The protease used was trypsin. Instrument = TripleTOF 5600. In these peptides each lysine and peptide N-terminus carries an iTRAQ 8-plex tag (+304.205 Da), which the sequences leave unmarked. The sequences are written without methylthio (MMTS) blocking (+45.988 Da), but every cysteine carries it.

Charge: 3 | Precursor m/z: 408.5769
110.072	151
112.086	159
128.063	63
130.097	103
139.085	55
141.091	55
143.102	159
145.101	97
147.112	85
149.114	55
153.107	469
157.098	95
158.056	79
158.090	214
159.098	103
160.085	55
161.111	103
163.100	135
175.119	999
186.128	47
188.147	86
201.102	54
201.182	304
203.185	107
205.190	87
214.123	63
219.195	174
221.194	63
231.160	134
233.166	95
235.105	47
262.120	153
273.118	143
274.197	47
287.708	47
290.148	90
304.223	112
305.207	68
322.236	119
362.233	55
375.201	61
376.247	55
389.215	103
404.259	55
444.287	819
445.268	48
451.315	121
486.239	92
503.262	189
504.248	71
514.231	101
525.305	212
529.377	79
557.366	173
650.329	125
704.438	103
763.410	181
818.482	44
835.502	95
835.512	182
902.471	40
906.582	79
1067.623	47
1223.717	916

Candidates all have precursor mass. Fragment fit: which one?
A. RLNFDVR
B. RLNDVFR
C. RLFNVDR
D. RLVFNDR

C = RLFNVDR.

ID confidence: 99%
Fragment annotation:
  175.12 y1
  1223.72 precursor
  158.09 y1-NH3
  525.31 b6++
  503.26 y4
  835.51 b4
  763.41 y6
  557.37 b2-NH3
  112.09 R-NH3 immonium
  273.12 y2-NH3
  231.16 b1++
  650.33 y5
  704.44 b3-NH3
  389.22 y3
  486.24 y4-NH3
  290.15 y2
  375.20 int(LFN)
  818.48 b4-NH3